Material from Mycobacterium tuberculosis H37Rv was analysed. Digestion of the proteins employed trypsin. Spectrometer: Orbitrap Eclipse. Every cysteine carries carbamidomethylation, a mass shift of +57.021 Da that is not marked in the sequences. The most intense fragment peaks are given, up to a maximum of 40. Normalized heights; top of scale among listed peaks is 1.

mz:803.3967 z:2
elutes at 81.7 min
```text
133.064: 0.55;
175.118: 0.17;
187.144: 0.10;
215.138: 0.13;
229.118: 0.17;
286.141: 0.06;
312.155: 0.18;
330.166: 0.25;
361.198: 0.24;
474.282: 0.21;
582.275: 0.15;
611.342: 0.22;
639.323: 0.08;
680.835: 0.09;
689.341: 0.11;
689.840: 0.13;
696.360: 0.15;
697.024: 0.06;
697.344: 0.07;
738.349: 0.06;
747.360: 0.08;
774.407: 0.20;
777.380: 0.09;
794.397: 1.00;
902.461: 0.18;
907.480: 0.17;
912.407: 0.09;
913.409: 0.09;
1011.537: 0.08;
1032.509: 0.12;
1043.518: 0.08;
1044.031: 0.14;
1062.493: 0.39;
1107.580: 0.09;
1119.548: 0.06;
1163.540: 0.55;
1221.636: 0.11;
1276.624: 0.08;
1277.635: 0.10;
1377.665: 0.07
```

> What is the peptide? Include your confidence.
IDTLTCQYHLWR
Estimated confidence: 0.99

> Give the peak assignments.
175.118 y1 +R
361.198 y2 +W
474.282 y3 +L
611.342 y4 +H
774.407 y5 +Y
902.461 y6 +Q
1062.493 y7 +C
1163.540 y8 +T
582.275 y8 2+
1276.624 y9 +L
1377.665 y10 +T
689.341 y10 2+
229.118 b2 +ID
330.166 b3 +T
680.835 y10-NH3 2+
312.155 b3-H2O
794.397 prec-H2O 2+
187.144 TL-CO internal
215.138 TL internal
689.840 y10 2+ 13C
1277.635 y9 13C

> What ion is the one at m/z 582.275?
The peak at m/z 582.275 is assigned to y8 2+, which represents the last 8 residues (TCQYHLWR), charge 2+.

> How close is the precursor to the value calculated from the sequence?
m/z calculated: 803.3958. Resulting error: +1.2 ppm.

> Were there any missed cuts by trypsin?
Missed sites: 0.

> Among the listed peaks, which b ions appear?
b2 and b3.